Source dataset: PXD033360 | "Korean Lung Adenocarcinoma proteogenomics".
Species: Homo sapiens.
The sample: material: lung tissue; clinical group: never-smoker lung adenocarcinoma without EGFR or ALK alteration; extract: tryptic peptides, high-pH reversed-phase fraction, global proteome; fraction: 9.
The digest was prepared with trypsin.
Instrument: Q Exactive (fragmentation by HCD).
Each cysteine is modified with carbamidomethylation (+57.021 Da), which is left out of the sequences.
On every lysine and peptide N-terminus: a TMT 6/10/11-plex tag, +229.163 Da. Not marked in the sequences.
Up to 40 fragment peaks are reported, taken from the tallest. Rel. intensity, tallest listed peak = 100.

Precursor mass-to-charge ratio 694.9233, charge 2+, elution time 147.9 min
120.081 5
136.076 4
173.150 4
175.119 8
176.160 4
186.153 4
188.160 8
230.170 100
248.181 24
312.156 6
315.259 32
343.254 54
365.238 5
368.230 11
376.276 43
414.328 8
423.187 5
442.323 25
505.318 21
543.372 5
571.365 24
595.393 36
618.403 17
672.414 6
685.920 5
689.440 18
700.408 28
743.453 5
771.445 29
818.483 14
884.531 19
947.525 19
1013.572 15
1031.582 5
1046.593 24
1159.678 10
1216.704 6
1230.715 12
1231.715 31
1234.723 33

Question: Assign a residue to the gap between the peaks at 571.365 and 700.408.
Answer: The gap amounts to 129.043; the matching residue is glutamate (E) at residue mass 129.043.

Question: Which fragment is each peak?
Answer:
| m/z | ion |
|---|---|
| 376.276 | y1 +K |
| 505.318 | y2 +E |
| 618.403 | y3 +L |
| 689.440 | y4 +A |
| 818.483 | y5 +E |
| 947.525 | y6 +E |
| 1046.593 | y7 +V |
| 343.254 | b1 +L |
| 442.323 | b2 +V |
| 571.365 | b3 +E |
| 700.408 | b4 +E |
| 771.445 | b5 +A |
| 884.531 | b6 +L |
| 1013.572 | b7 +E |
| 672.414 | y4-NH3 |
| 315.259 | a1 |
| 414.328 | a2 |
| 543.372 | a3 |
| 743.453 | a5 |
| 685.920 | precursor-H2O^2 |
| 230.170 | intact tag |

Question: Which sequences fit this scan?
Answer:
1. LVEEALEK - 0.99

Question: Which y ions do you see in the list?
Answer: y1, y2, y3, y4, y5, y6 and y7.